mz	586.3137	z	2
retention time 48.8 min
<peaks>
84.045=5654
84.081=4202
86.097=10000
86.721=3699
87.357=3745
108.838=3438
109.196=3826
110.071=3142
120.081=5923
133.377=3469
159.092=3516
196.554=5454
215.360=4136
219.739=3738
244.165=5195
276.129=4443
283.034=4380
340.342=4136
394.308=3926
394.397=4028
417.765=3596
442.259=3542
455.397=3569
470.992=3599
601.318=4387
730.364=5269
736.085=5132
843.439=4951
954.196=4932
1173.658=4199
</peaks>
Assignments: 244.165: y2 +PK, 601.318: y5 +LDE, 730.364: y6 +E, 843.439: y7 +I, 442.259: b4, 84.045: imm(E-H2O), 84.081: imm(K-NH3), 86.097: imm(L/I)
Best candidate: VTQIELDEPK, fairly high
Modified residues: none | Chemical formula: C51H86N12O19 | Bond coverage: 4 of 9 | Organism: Sparus aurata

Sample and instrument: Organism: Sparus aurata. Experimental condition: material: liver; trial: net handling; time: 45 days. Digestion protease: trypsin. The data come from Q Exactive.